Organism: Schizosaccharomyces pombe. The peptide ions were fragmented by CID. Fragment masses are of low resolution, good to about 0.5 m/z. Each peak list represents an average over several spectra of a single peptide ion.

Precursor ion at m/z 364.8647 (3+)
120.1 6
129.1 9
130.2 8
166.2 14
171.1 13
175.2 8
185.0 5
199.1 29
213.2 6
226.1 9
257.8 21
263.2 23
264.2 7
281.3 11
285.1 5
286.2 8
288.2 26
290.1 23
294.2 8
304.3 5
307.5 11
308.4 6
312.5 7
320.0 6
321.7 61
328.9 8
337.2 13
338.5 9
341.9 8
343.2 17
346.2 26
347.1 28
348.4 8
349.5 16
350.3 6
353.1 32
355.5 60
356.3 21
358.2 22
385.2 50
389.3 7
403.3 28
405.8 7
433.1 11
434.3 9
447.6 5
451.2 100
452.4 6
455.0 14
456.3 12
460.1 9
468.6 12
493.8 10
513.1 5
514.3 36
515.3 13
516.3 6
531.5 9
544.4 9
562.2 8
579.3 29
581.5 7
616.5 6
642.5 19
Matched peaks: y1 at 175.2; y2 at 288.2; y3 at 451.2; y3^2 at 226.1; y4 at 579.3; y4^2 at 290.1; b2 at 286.2; b3 at 385.2; b4 at 514.3; b4^2 at 257.8; b5^2 at 321.7; b6^2 at 403.3; a1 at 129.1; y3 iso1 at 452.4; b4 iso1 at 515.3
Leading candidate: REVEQYLR
Posterior probability: 99%
Modified residues: none
Elemental formula: C47H77N15O15
Theoretical neutral mass: 1091.5724 Da
Intensity explained: 41%
Order taken from the database: R1-E2